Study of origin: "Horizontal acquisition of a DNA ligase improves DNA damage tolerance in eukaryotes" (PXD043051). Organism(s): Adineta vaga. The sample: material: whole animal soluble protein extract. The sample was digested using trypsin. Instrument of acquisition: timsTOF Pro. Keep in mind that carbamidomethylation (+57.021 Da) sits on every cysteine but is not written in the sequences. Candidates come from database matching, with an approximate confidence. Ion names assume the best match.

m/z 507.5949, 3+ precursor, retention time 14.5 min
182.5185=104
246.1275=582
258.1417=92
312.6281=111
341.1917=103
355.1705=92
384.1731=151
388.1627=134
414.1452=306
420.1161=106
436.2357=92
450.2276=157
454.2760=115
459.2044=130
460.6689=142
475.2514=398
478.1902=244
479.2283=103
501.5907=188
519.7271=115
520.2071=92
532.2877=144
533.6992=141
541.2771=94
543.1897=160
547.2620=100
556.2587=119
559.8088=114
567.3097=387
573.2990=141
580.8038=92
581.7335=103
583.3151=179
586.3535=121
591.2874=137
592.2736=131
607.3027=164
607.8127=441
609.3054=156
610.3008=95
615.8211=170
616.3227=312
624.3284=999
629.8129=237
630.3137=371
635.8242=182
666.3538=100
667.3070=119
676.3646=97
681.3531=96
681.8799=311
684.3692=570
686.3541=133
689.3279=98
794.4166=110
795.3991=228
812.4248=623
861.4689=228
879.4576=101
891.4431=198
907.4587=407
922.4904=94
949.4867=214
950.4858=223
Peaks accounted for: 341.1917 [y3 +HGK], 454.2760 [y4 +L], 583.3151 [y5 +E], 684.3692 [y6 +T], 812.4248 [y7 +Q], 949.4867 [y8 +H], 475.2514 [y8++], 567.3097 [y10++ +AL], 624.3284 [y11++ +N], 388.1627 [b3 +CIN], 459.2044 [b4 +A], 355.1705 [b6++ +LH], 666.3538 [y6-H2O], 794.4166 [y7-H2O], 795.3991 [y7-NH3], 615.8211 [y11-NH3++], 246.1275 [a2], 501.5907 [precursor-H2O+++], 950.4858 [y8 isotope]
Best match: CINALHQTELHGK
How sure: 0.99
Elemental formula: C64H105N21O20S | Intensity explained: 43% | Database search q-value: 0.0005 | From protein: RRM domain-containing protein (EDS130_LOCUS28590, A0A815AYI2) | Residues the ladder does not order: C1-I2, H11-K13